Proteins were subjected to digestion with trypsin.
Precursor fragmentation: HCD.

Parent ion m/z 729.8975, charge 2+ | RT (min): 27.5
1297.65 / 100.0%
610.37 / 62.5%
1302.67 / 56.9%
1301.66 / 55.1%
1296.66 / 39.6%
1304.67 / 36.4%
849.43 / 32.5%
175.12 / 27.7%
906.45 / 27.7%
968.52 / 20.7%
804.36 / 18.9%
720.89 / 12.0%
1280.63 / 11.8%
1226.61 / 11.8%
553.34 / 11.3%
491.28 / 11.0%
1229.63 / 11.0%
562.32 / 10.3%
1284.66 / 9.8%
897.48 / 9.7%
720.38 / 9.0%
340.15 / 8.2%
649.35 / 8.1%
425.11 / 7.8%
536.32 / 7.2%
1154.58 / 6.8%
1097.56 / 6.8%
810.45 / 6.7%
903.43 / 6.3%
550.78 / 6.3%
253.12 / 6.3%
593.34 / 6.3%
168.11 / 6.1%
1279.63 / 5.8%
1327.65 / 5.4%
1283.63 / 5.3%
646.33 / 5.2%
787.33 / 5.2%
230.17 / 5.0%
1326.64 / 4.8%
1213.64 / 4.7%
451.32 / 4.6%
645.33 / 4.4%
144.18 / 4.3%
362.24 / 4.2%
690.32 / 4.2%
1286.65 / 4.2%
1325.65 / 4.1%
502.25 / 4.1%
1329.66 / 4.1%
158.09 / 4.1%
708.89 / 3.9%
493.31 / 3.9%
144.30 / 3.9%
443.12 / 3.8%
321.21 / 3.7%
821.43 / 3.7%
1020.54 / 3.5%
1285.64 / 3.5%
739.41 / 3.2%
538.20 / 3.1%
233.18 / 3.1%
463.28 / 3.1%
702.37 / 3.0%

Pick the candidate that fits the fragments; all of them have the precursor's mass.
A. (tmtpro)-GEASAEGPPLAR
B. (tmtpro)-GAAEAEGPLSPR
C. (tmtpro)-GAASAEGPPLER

A, namely (tmtpro)-GEASAEGPPLAR. A count of matched b and y ions gives 17 for A, 4 for B and 4 for C.

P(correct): 0.99
Peaks accounted for: 158.09 is y1-NH3 | 175.12 is y1 | 362.24 is b1 | 463.28 is a2 | 491.28 is b2 | 536.32 is y5-NH3 | 553.34 is y5 | 562.32 is b3 | 593.34 is y6-NH3 | 610.37 is y6 | 649.35 is b4 | 702.37 is b5-H2O | 720.38 is b5 | 720.89 is precursor-H2O(2+) | 739.41 is y7 | 810.45 is y8 | 821.43 is a6 | 849.43 is b6 | 897.48 is y9 | 906.45 is b7 | 968.52 is y10 | 1097.56 is y11 | 1213.64 is b10 | 1284.66 is b11